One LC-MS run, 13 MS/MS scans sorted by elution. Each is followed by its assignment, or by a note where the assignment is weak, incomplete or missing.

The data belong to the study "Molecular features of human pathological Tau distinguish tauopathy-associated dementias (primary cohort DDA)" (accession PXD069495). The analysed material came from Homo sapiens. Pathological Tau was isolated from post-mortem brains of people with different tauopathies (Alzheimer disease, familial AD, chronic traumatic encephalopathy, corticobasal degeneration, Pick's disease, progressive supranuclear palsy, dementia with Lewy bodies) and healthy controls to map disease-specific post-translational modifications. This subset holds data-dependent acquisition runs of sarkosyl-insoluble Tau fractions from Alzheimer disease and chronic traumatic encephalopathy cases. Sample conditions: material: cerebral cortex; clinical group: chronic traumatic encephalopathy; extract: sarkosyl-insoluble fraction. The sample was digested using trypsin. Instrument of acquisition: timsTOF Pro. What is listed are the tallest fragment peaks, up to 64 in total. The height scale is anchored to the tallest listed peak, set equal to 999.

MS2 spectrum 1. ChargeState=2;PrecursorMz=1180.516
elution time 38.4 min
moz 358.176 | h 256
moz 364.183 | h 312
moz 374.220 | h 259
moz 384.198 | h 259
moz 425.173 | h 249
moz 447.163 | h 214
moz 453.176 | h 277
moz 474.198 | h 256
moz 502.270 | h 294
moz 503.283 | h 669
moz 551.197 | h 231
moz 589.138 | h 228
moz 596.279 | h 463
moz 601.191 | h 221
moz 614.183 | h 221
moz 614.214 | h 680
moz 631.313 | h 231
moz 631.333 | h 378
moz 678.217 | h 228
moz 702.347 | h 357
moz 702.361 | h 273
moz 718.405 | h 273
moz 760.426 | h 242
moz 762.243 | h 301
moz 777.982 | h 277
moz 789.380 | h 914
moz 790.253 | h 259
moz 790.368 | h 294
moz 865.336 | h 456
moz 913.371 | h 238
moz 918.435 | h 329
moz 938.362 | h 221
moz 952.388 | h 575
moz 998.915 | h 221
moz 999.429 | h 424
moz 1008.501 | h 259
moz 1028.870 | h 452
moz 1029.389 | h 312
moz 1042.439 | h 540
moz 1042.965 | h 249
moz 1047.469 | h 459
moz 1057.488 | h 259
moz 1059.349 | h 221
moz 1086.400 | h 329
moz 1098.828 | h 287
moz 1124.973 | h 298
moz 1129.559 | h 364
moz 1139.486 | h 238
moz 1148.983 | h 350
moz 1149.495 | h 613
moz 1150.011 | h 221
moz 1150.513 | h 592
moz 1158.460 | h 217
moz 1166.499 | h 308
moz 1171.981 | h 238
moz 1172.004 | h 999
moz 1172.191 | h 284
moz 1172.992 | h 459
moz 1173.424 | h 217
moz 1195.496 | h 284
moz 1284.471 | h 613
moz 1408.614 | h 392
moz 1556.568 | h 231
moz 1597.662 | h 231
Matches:
1. LYSC(pam)GDQNTLM(ox)EESAEQAQR, probability 0.99
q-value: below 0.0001; Neutral mass: 2359.017 Da
Fragment ions: y3 at 374.220, y4 at 502.270, y5 at 631.313, y6 at 702.347, y7 at 789.380, y8 at 918.435, y9 at 1047.469, y12 at 1408.614, y17++ at 998.915, y18++ at 1042.439, b3 at 364.183, b8 at 952.388, b10 at 1166.499, b10-NH3 at 1149.495, prec-NH3++ at 1172.004

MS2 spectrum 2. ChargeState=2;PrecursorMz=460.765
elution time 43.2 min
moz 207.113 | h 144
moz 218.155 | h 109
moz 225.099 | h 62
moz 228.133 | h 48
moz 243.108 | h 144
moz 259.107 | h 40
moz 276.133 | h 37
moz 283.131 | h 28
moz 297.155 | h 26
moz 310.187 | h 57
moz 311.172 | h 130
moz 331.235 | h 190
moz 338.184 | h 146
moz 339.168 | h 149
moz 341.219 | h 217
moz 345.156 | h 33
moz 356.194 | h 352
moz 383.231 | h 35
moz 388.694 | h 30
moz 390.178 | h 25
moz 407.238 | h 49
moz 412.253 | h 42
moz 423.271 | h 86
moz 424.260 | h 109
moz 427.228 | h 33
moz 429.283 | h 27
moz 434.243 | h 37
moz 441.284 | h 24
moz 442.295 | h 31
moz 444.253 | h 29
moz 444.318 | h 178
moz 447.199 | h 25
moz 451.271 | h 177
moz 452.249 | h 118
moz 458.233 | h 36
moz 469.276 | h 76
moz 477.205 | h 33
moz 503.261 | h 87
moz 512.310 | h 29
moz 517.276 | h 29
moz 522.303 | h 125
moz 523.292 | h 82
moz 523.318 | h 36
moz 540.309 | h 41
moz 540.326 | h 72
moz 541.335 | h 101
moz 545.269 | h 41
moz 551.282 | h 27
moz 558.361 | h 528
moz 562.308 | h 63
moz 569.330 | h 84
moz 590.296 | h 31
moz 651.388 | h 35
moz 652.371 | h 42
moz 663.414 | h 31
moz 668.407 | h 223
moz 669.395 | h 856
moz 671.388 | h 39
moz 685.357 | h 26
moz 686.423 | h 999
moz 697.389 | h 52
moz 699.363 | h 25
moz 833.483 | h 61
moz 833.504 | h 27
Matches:
1. SFQNLLAK, probability 0.99
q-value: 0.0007; Neutral mass: 919.515 Da
Fragment ions: y3 at 331.235, y4 at 444.318, y5 at 558.361, y6 at 686.423, y7 at 833.483, b4 at 477.205, b5 at 590.296, y5-NH3 at 541.335, y6-NH3 at 669.395, b3-H2O at 345.156, b6-H2O at 685.357, a2 at 207.113, prec-NH3++ at 452.249, int(NL) at 228.133, int(QN) at 243.108, int(FQ) at 276.133, int(NLL) at 341.219, int(QNL) at 356.194, int(FQN) at 390.178, int(NLLA) at 412.253, int(QNLL) at 469.276, int(FQNL) at 503.261

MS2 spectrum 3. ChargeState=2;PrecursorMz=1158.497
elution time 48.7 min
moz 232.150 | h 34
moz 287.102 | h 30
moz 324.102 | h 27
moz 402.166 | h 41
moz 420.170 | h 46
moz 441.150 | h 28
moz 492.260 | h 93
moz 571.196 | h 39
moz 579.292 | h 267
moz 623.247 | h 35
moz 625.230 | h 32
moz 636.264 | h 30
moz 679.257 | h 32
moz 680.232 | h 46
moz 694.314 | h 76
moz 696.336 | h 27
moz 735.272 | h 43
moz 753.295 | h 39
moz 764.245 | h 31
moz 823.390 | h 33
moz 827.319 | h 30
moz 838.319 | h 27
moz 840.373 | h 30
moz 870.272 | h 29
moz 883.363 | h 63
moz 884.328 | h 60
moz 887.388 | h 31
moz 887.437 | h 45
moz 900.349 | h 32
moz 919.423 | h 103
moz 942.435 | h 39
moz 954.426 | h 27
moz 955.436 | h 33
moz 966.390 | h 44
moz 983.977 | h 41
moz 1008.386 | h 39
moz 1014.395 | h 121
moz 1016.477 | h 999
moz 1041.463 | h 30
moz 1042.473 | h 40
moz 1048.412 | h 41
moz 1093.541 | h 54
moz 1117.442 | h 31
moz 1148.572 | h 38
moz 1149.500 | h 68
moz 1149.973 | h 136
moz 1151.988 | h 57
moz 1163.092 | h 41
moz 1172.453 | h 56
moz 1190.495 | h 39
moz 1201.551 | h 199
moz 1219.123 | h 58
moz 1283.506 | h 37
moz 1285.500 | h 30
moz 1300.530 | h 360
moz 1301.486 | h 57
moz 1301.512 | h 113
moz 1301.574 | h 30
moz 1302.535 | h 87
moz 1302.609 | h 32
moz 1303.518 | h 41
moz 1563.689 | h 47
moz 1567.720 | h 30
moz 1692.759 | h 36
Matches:
1. FSC(pam)NTEFNTGQPPQDSPYGR, probability 0.99
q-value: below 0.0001; Neutral mass: 2314.979 Da
Fragment ions: y4 at 492.260, y5 at 579.292, y6 at 694.314, y8 at 919.423, y9 at 1016.477, y11 at 1201.551, y12 at 1302.609, y14 at 1563.689, y15 at 1692.759, y17++ at 954.426, y18++ at 1041.463, b6 at 753.295, b7 at 900.349, b8 at 1014.395, b10 at 1172.453, b11 at 1300.530, b6-H2O at 735.272, b11-NH3 at 1283.506, prec-H2O++ at 1149.500, prec-NH3++ at 1149.973

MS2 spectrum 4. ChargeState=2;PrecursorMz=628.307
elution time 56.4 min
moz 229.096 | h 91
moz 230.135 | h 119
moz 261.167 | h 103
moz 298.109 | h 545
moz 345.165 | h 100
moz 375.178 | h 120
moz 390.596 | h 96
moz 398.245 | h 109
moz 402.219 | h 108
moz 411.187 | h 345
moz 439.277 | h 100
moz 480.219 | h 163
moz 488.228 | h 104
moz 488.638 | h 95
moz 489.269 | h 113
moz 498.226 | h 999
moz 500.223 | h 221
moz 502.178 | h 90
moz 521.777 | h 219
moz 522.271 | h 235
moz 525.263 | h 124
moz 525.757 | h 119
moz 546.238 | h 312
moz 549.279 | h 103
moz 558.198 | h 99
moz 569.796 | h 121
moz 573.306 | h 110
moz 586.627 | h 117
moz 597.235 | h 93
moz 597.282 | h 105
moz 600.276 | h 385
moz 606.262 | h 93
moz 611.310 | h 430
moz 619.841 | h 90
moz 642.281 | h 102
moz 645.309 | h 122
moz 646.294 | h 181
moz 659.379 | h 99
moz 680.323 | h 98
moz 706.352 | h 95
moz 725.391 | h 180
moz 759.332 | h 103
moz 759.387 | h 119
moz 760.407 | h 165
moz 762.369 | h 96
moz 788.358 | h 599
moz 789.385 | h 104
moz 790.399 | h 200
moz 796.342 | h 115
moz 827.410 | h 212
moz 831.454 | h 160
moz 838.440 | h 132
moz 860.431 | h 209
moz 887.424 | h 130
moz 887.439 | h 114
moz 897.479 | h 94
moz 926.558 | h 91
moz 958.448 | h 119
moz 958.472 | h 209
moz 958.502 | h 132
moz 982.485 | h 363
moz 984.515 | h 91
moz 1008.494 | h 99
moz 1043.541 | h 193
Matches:
1. VC(pam)GSNLLSIC(triox)K, probability 0.40
Neutral mass: 1254.599 Da
Fragment ions: y2 at 298.109, y3 at 411.187, y4 at 498.226, y5 at 611.310, y7 at 838.440, y9 at 982.485, b6 at 645.309, b9 at 958.502, y4-H2O at 480.219, b8-H2O at 827.410

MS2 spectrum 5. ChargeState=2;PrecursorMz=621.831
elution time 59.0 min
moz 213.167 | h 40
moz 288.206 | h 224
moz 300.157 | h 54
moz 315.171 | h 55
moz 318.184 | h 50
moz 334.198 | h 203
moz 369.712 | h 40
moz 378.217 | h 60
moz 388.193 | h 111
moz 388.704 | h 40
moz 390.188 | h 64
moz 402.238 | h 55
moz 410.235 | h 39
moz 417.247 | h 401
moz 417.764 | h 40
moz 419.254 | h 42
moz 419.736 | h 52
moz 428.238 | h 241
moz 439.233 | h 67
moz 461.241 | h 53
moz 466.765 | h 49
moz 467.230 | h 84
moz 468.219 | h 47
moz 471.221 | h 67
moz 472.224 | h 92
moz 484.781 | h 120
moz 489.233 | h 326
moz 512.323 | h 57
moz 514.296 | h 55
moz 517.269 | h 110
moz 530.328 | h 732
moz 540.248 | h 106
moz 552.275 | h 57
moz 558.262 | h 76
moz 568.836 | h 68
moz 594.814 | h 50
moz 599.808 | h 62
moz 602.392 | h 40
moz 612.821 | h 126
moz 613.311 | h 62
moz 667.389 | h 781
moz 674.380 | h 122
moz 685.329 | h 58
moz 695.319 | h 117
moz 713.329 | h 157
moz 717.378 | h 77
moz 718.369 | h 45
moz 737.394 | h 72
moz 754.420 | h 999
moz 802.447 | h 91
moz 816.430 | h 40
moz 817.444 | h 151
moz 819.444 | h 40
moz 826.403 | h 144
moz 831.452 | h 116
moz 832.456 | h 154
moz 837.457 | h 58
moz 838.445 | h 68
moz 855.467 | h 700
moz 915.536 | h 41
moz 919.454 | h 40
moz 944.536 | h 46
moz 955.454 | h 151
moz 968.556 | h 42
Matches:
1. (pyro)-EYLTSHLEIR, probability 0.75
Neutral mass: 1241.647 Da
Fragment ions: y2 at 288.206, y3 at 417.247, y4 at 530.328, y5 at 667.389, y5++ at 334.198, y6 at 754.420, y7 at 855.467, y7++ at 428.238, y8 at 968.556, y8++ at 484.781, b3 at 388.193, b4 at 489.233, b6 at 713.329, b7 at 826.403, b8 at 955.454, y4-H2O at 512.323, y6-NH3 at 737.394, y7-H2O at 837.457, y7-NH3 at 838.445, b4-H2O at 471.221, b5-H2O at 558.262, b6-H2O at 695.319, a4 at 461.241, a6 at 685.329, prec-H2O++ at 612.821, prec-NH3++ at 613.311, int(LTSH) at 439.233

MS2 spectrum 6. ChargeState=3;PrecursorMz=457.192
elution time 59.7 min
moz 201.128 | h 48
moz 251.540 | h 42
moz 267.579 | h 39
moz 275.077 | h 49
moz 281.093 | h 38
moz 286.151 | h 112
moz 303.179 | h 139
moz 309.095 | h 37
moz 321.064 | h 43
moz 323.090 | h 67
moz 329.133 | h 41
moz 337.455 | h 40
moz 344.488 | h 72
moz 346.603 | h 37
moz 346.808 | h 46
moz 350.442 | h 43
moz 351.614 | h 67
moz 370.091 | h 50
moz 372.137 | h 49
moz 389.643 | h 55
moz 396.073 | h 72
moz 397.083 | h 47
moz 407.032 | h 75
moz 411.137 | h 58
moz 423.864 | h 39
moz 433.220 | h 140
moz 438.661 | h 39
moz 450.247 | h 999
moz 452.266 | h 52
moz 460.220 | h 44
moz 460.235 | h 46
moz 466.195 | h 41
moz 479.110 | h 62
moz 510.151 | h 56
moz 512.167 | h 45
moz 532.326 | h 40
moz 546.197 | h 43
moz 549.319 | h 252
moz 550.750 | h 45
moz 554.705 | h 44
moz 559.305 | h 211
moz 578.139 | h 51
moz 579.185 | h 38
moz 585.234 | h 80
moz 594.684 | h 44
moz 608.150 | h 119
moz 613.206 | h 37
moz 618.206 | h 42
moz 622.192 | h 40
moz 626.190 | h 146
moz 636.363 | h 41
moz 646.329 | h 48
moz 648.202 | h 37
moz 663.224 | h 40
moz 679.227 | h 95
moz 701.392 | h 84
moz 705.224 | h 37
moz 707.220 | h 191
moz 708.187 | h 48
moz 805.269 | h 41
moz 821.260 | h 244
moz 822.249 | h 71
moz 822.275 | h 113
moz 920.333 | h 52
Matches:
1. DLNPDVNVFQR + an iron(III) ion in place of three protons (+52.911 Da) (site open), probability 0.90
Neutral mass: 1368.554 Da
Fragment ions: y2 at 303.179, y3 at 450.247, y4 at 549.319, b3 at 396.073, b5 at 608.150, b6 at 707.220, b7 at 821.260, b8 at 920.333, y2-NH3 at 286.151, y3-NH3 at 433.220, y5-NH3 at 646.329, a6 at 679.227

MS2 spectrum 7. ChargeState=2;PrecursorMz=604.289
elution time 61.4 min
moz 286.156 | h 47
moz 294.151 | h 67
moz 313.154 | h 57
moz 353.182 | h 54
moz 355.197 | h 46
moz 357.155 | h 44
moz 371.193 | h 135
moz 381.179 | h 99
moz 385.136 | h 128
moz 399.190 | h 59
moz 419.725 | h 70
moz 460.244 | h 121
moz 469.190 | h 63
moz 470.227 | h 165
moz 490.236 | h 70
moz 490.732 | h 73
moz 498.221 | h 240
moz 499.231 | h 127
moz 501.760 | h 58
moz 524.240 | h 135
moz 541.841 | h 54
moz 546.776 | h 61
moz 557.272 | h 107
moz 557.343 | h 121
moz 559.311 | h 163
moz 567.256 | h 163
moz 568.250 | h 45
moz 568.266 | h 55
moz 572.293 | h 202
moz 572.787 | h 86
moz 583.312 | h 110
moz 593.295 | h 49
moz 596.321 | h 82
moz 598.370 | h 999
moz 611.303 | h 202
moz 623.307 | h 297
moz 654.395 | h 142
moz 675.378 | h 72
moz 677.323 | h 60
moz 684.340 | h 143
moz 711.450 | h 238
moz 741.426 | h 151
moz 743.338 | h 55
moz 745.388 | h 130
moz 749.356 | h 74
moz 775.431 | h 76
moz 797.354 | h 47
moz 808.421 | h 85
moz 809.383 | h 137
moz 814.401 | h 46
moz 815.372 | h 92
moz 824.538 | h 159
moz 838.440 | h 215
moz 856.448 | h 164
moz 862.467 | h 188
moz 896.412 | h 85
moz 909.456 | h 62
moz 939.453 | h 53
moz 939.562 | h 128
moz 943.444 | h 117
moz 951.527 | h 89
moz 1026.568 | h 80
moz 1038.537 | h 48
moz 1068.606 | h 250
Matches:
1. DLT(-h2o)SWVTEM(ox)K, probability 0.70
2. DLTS(-h2o)WVTEM(ox)K, probability 0.10
3. D(-h2o)LTSWVTEM(ox)K, probability 0.10
Neutral mass: 1206.563 Da
Fragment ions (best match): y2 at 294.151, y4 at 524.240, y5 at 623.307, y6 at 809.383, y7 at 896.412, y8++ at 490.236, y9++ at 546.776, b4 at 399.190, b6 at 684.340, y4-CH4SO at 460.244, y5-CH4SO at 559.311, y6-CH4SO at 745.388, b4-H2O at 381.179, b5-H2O at 567.256, a4 at 371.193, prec-CH4SO++ at 572.293

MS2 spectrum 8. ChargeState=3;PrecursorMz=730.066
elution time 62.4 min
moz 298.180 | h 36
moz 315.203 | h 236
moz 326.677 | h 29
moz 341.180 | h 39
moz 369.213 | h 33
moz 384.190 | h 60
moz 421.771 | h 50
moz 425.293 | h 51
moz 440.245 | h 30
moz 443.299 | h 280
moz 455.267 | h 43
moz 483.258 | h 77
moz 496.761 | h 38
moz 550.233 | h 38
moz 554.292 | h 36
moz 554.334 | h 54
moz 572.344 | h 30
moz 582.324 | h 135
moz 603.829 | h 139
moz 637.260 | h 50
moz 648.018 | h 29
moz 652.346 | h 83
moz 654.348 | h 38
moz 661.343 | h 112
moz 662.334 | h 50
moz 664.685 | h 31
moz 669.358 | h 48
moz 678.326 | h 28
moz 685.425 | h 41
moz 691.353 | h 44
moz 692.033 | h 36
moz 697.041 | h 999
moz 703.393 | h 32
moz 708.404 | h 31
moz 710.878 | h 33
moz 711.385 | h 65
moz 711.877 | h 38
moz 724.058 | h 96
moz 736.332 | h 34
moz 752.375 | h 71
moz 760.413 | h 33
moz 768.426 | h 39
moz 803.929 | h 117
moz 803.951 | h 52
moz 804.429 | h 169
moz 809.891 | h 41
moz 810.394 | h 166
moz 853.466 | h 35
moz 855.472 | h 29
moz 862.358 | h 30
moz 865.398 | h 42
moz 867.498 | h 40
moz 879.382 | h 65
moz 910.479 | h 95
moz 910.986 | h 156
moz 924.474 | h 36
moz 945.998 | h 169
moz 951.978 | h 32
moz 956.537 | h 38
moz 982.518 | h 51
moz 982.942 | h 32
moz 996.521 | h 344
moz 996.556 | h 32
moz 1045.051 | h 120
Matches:
1. VPTANVSVVDLTC(triox)RLEKPAK, probability 0.85
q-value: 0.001; Neutral mass: 2187.176 Da
Fragment ions: y3 at 315.203, y4 at 443.299, y5 at 572.344, y6 at 685.425, y8++ at 496.761, y10++ at 603.829, y11++ at 661.343, y12++ at 710.878, y13++ at 760.413, y14++ at 803.929, y15++ at 853.466, y16++ at 910.479, y17++ at 945.998, y18++ at 996.521, y18+++ at 664.685, y19++ at 1045.051, y19+++ at 697.041, b3 at 298.180, b4 at 369.213, b5 at 483.258, b6 at 582.324, b7 at 669.358, b8 at 768.426, b9 at 867.498, b10 at 982.518, b14++ at 752.375, y5-H2O at 554.334, y11-H2O++ at 652.346, prec-H2O+++ at 724.058, int(PTAN) at 384.190, int(C(triox)RLE) at 550.233, y14++ isotope at 804.429, y16++ isotope at 910.986

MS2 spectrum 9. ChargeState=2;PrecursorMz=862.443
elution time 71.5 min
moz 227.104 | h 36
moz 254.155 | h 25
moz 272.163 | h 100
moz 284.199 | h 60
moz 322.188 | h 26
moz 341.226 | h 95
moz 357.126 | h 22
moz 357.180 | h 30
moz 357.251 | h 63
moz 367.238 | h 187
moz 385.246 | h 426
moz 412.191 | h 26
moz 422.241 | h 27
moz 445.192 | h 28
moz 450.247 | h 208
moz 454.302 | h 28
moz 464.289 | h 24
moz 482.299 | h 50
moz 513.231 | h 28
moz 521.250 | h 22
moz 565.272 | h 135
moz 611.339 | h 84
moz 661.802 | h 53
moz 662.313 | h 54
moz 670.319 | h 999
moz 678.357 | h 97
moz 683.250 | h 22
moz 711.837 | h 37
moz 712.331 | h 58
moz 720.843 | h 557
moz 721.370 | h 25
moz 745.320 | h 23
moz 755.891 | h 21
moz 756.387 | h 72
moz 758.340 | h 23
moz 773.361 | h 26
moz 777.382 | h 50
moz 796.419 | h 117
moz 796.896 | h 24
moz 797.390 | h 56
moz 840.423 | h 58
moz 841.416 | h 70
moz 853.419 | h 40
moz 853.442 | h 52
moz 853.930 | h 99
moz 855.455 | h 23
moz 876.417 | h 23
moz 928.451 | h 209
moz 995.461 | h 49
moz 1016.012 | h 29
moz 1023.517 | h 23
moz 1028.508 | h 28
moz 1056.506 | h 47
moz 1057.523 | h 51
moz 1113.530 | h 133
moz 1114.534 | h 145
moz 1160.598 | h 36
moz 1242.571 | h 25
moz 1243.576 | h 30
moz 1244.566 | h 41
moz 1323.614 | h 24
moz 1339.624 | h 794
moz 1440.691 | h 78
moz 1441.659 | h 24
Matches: unknown
Neutral mass: 1722.871 Da

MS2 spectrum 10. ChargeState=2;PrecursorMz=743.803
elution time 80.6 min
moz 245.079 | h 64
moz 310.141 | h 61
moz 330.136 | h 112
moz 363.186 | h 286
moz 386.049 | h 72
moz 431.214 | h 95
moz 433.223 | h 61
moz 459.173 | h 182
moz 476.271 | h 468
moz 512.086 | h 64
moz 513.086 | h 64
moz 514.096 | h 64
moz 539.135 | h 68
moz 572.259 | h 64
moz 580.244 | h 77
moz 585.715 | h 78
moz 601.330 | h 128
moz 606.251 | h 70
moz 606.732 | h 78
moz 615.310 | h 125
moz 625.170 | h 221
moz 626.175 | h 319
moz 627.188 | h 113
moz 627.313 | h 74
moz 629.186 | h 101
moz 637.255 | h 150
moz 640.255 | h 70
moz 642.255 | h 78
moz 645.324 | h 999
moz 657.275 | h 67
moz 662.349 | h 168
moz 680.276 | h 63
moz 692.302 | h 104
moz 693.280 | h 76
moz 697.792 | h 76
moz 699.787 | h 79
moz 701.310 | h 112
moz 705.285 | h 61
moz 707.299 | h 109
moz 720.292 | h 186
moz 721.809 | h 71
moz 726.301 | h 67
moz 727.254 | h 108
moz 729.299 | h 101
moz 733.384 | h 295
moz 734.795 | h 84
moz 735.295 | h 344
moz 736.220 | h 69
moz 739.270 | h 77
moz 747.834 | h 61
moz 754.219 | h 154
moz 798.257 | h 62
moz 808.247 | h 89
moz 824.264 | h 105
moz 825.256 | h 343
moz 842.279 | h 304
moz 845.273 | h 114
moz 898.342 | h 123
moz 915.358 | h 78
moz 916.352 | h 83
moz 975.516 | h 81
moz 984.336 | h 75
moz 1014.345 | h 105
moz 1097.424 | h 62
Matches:
1. DVDEIEAWISEK and an iron(III) ion in place of three protons (+52.911 Da), position not fixed by the fragments, probability 0.90
Neutral mass: 1485.591 Da
Fragment ions: y3 at 363.186, y4 at 476.271, y5 at 662.349, y6 at 733.384, y8 at 975.516, b4 at 512.086, b5 at 625.170, b6 at 754.219, b7 at 825.256, y5-NH3 at 645.324, prec-H2O++ at 734.795, prec-NH3++ at 735.295, int(DE) at 245.079

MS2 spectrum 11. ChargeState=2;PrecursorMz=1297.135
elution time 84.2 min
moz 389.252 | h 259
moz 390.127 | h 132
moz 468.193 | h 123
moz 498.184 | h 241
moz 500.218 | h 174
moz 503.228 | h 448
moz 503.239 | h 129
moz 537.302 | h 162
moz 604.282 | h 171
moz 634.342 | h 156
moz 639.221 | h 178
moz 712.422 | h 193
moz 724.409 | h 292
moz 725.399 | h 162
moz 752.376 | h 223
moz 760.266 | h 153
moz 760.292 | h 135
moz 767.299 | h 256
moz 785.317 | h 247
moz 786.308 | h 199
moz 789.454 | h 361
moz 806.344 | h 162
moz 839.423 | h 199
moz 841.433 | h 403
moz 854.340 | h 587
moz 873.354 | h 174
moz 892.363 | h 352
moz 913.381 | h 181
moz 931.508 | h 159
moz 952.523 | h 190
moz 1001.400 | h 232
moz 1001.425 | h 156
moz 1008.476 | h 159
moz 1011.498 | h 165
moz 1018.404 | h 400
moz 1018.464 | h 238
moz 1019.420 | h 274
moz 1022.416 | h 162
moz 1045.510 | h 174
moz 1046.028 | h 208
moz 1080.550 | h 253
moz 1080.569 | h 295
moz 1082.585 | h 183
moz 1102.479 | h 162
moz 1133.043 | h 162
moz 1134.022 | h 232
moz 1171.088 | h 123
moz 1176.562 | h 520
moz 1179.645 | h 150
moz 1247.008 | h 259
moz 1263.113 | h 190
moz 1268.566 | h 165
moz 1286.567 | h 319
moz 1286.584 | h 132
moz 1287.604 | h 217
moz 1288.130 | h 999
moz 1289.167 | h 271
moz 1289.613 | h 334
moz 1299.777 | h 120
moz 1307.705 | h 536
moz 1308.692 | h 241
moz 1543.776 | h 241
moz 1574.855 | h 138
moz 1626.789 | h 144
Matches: not identified
Neutral mass: 2592.255 Da

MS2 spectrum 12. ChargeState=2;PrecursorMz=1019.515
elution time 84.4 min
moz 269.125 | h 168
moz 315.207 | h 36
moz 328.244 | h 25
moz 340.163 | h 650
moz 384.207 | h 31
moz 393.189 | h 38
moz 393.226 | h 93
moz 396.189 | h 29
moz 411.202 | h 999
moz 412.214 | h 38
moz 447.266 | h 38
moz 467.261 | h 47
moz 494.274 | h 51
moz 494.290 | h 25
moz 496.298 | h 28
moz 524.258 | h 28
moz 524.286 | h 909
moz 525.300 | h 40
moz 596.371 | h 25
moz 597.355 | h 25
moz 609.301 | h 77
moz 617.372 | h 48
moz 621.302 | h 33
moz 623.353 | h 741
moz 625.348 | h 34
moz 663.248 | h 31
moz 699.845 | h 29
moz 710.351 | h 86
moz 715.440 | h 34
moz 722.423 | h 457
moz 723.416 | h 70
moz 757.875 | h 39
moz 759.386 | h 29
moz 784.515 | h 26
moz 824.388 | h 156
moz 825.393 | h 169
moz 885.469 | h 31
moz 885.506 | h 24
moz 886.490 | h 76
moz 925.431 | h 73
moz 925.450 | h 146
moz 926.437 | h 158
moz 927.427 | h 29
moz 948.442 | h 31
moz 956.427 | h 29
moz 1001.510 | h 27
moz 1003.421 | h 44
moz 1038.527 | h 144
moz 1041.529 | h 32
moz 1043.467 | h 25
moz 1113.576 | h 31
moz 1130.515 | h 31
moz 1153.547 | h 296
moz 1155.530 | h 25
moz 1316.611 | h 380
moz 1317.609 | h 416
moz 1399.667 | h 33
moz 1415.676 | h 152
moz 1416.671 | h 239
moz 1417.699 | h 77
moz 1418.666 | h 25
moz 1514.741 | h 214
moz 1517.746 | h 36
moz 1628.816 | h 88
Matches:
1. PANIQVVYDGLFGTNTNSK, probability 0.55
2. PANQIVVYDGLFGTNTNSK, probability 0.20
Neutral mass: 2037.015 Da
Fragment ions (best match): y10 at 1038.527, y11 at 1153.547, y12 at 1316.611, y13 at 1415.676, y14 at 1514.741, y14++ at 757.875, b5 at 524.286, b6 at 623.353, b7 at 722.423, b8 at 885.469, y12 isotope at 1317.609, y13 isotope at 1416.671

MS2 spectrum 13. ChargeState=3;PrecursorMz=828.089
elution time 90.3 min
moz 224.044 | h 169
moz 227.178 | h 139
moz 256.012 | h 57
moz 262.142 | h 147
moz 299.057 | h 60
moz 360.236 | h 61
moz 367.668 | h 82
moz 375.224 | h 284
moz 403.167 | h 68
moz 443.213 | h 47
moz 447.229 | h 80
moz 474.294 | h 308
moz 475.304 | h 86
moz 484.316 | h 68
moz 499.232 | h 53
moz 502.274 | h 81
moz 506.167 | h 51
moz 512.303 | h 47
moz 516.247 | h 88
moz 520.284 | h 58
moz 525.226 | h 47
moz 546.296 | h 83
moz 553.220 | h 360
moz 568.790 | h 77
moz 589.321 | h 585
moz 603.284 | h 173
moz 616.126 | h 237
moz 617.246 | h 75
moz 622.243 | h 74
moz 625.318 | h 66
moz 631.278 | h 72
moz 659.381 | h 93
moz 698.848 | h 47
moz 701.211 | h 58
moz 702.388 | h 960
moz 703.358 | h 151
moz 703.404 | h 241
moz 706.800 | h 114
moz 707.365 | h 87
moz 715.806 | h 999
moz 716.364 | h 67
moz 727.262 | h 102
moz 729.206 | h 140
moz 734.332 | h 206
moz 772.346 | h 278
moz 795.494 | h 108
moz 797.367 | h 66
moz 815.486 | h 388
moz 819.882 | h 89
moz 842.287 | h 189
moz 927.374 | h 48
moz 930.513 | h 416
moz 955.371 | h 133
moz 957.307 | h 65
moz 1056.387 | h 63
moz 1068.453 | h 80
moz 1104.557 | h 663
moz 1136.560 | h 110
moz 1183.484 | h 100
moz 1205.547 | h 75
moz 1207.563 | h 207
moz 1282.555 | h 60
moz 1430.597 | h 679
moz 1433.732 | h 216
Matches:
1. QM(ox)VETELKLIC(pam)C(pam)DILDVLDK picked at isotope +3, probability 0.75
2. Q(deam)M(ox)VETELKLIC(pam)C(pam)DILDVLDK picked at isotope +2, probability 0.15
Neutral mass: 2481.245 Da (M+3 peak)
Fragment ions (best match): y2 at 262.142, y3 at 375.224, y4 at 474.294, y5 at 589.321, y7 at 815.486, y8 at 930.513, y9 at 1104.557, int(C(pam)DI) at 403.167, int(DVLD) at 443.213, int(ELKL) at 484.316, int(C(pam)DIL) at 516.247